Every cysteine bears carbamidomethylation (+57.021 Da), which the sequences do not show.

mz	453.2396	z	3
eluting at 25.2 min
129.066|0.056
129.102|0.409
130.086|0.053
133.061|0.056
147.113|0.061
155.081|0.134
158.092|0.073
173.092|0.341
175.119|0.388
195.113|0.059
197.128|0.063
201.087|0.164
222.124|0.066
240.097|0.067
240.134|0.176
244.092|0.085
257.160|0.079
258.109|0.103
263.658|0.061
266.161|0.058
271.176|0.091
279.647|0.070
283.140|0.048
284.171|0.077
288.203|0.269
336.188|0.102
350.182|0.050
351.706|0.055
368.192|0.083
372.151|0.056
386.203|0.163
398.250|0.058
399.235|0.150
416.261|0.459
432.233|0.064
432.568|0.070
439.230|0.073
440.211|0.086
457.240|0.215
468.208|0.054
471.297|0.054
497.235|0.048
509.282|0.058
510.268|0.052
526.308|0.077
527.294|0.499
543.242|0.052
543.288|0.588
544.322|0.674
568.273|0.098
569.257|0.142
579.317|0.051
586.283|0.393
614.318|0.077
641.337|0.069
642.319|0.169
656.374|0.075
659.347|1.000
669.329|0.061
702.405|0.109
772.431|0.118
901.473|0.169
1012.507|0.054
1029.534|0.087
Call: AEKQEIDQQLR, 99%
Elemental formula: C56H96N18O21; Calculated mass: 1356.6997 Da; Precursor error: -2.0 ppm; Observed mass: 1356.697 Da; Residues the ladder does not order: A1-E2
Interpreted peaks: y1 at 175.12, y2 at 288.20, y3 at 416.26, y4 at 544.32, y5 at 659.35, y6 at 772.43, y7 at 901.47, y8 at 1029.53, y9++ at 579.32, b2 at 201.09, b4 at 457.24, b5 at 586.28, y1-NH3 at 158.09, y2-NH3 at 271.18, y3-H2O at 398.25, y3-NH3 at 399.24, y4-H2O at 526.31, y4-NH3 at 527.29, y5-H2O at 641.34, y5-NH3 at 642.32, y8-NH3 at 1012.51, b4-H2O at 439.23, b4-NH3 at 440.21, b5-H2O at 568.27, b5-NH3 at 569.26, a2 at 173.09, int QE-H2O at 240.10, int DQ at 244.09, int KQ at 257.16, int QE at 258.11, int EKQ-H2O at 368.19, int DQQ at 372.15, int EKQ at 386.20

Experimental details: Digestion protease: trypsin. The instrument was Orbitrap Fusion.